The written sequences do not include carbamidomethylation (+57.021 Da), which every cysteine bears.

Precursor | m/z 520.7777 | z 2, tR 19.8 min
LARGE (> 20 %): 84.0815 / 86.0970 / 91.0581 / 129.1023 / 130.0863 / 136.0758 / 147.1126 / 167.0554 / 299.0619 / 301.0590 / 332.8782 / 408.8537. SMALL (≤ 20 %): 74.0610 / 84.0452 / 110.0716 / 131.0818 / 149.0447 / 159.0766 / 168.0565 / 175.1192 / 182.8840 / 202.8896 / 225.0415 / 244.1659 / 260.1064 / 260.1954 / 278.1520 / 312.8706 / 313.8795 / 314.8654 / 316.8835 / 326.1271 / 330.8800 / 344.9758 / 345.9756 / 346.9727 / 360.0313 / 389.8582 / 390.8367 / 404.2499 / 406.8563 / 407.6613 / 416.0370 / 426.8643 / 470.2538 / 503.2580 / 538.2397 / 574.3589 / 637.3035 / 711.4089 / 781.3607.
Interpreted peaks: 74.0610 = a1; 84.0815 = Imm-K-17; 86.0970 = Imm-L/I; 110.0716 = Imm-H; 129.1023 = y1-18; 130.0863 = y1-17; 131.0818 = a2; 147.1126 = y1; 159.0766 = b2; 260.1954 = y2; 404.2499 = y4; 470.2538 = y10^2; 538.2397 = b6; 574.3589 = y6; 637.3035 = b7; 711.4089 = y7; 781.3607 = b9
Assignment: TGGNHAVSGLK
Match confidence: 99%
Runners-up: none found
Elemental formula: C43H73N15O15
Bond coverage: 8 of 10
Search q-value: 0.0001
Order not fixed by the main ion series: G3-N4, S8-G9

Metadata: This one is from Arabidopsis thaliana. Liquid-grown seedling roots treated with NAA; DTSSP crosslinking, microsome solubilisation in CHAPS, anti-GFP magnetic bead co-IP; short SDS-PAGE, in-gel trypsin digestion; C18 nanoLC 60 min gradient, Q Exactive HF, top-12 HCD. Sample details: strain: Col-0; material: roots; treatment: naphthyl acetic acid; dose: 5 µM; time: 3 days after treatment (17 days growth); medium: 0.3x Murashige and Skoog, 1% sucrose, liquid; extract: anti-GFP co-immunoprecipitation of crosslinked microsomes. The proteins were cleaved with trypsin.